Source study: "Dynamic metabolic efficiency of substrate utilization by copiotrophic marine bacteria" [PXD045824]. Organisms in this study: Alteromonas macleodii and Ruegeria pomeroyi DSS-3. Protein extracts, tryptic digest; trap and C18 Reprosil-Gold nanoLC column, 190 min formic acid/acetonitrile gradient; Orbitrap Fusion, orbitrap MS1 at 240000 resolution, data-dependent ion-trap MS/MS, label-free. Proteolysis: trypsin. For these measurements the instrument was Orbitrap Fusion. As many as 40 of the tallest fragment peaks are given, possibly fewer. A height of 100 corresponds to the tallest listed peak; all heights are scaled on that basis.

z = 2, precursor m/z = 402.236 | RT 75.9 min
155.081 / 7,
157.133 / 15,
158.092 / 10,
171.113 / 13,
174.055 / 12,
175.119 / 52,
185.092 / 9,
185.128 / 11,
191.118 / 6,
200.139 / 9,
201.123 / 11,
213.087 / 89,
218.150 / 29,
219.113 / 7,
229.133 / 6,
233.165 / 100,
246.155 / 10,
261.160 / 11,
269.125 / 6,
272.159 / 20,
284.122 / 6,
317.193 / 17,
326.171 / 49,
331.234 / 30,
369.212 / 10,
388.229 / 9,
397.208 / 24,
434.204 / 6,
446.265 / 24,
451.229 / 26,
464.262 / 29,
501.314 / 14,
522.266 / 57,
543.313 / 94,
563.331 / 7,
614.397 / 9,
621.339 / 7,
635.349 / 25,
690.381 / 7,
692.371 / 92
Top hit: LFPDIAK
Probability: 0.99
Runners-up: none
Theoretical neutral mass: 802.4589 Da
Intensity explained: 42%
Backbone bonds with an ion: 5 of 6
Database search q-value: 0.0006
Protein's organism: Ruegeria pomeroyi
Neutral mass: 802.457 Da
Fragment assignments:
| m/z | ion |
|---|---|
| 200.14 | y2-H2O |
| 201.12 | y2-NH3 |
| 218.15 | y2 |
| 233.17 | a2 |
| 261.16 | b2 |
| 272.16 | y5²⁺ |
| 326.17 | internal PDI |
| 331.23 | y3 |
| 397.21 | internal PDIA |
| 446.27 | y4 |
| 543.31 | y5 |
| 690.38 | y6 |
Probable second peptide in the scan: LGLAFER (2+), giving b2 171.11, y1 175.12, y3 451.23, y4 522.27, y5 635.35, y6 692.37